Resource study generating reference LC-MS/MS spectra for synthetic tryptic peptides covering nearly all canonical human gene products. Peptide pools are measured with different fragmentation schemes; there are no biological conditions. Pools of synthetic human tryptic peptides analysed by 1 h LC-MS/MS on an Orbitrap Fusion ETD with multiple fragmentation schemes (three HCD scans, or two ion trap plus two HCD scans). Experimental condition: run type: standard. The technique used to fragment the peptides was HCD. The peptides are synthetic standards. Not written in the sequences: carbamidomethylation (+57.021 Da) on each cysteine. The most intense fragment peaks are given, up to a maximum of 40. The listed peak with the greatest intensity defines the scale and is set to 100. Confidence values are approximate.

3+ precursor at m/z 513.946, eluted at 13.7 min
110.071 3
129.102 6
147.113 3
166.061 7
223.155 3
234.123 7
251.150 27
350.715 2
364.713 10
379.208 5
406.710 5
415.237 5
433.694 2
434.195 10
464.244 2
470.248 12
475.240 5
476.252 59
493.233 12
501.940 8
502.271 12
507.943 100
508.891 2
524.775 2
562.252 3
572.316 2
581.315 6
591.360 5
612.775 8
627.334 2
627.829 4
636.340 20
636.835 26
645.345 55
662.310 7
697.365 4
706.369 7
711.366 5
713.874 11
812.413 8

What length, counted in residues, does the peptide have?
Peptide length = 13 residues.

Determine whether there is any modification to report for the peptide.
Nope.

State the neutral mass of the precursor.
That works out to 1538.816 Da: (m/z − 1.00728) × 3.

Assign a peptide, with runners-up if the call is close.
IHQLVHTGEKSYK
How sure: 99%

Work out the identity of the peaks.
110.07 = imm(H), 129.10 = y1-H2O, 147.11 = y1, 223.16 = a2, 251.15 = b2, 364.71 = b6^2, 379.21 = b3, 406.71 = y7^2, 415.24 = b7^2, 475.24 = y8^2, 476.25 = y12^3, 507.94 = p-H2O^3, 524.78 = y9^2, 572.32 = b10^2, 581.32 = y10^2, 591.36 = b5, 636.34 = y5-H2O, 636.84 = y11-NH3^2, 645.35 = y11^2, 697.37 = b12^2, 711.37 = y6, 713.87 = y12^2, 812.41 = y7